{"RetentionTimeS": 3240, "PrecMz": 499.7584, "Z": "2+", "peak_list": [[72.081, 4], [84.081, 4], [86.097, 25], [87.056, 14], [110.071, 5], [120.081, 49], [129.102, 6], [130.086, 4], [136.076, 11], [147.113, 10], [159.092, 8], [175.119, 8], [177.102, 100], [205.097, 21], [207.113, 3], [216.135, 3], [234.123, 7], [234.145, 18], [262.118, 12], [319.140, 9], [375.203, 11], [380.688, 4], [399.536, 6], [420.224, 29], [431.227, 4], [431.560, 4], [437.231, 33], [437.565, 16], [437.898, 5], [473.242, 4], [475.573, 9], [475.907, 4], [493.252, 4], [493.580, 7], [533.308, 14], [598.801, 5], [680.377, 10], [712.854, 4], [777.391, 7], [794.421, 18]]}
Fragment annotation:
ion	m/z
y_1+	147.113
y_2+	234.145
y_3+	420.224
y_4+	533.308
y_5+	680.377
y_6+	794.421
b_2+	205.097
b_3+	319.140
y_1-H2O+	129.102
y_1-NH3+	130.086
y_2-H2O+	216.135
y_6-NH3+	777.391
a_2+	177.102
internal FN-CO	234.123
internal FN	262.118
internal NFI	375.203
immonium K-NH3	84.081
immonium L/I	86.097
immonium N	87.056
immonium F	120.081
immonium W	159.092
First choice: GFNFIWSK (99%)
Elemental formula: C50H67N11O11 | Calculated monoisotopic mass: 997.5022 Da | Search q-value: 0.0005 | From protein: Amine oxidase domain-containing protein (PSYICH_LOCUS12504, A0A9P0D8A2) | Position in protein: 320-327 | Neutral mass: 997.502 Da | Stretches of unproven order: G1-F2

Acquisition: The sample was sourced from Psylliodes chrysocephalus. Conditions of this sample: material: whole body, adult females (pool of 4). Digested with trypsin. Instrument used: Q Exactive. Fragmentation used: HCD.